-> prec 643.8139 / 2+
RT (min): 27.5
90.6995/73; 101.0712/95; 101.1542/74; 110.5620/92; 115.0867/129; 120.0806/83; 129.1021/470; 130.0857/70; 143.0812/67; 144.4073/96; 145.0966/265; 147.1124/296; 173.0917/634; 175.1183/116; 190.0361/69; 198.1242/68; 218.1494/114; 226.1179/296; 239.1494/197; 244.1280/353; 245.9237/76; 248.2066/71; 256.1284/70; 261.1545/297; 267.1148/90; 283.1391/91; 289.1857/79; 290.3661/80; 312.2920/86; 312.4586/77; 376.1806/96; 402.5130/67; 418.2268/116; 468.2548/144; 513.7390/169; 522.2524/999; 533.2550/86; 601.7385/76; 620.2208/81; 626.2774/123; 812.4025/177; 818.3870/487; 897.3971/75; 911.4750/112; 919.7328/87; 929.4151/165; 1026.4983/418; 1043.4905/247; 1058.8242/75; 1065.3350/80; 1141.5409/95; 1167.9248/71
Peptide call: TAAPQGLDDEAAK
Match probability: 0.99
Mods: none | Precursor error: -1.4 ppm | Explained intensity: 61% | Cleavages seen: 8 of 12 | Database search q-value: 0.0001 | Protein's organism: Sparus aurata | Measured neutral mass: 1285.613 Da | Residues whose order the peaks leave open: T1-A2, P4-Q5, G6-D8
Assignments: 101.07 = imm. Q, 115.09 = int. AA-CO, 129.10 = y1-H2O, 130.09 = y1-NH3, 143.08 = int. AA, 145.10 = a2, 147.11 = y1, 173.09 = b2, 218.15 = y2, 226.12 = b3-H2O, 244.13 = b3, 283.14 = int. PQG, 289.19 = y3, 418.23 = y4, 513.74 = y10-NH3++, 522.25 = y10++, 533.26 = y5, 626.28 = int. PQGLDD, 818.39 = y8, 929.42 = y9-NH3, 1043.49 = y10
Likely also present: VRPDLC[+57.0215]AVDNK/2 at m/z 643.83, with 261.15 = y2, 376.18 = y3, 468.25 = b4, 812.40 = b7, 911.48 = b8, 1026.50 = b9

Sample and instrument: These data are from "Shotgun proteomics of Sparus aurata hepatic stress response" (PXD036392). Source species: Sparus aurata. The sample was digested using trypsin. MS used: Q Exactive.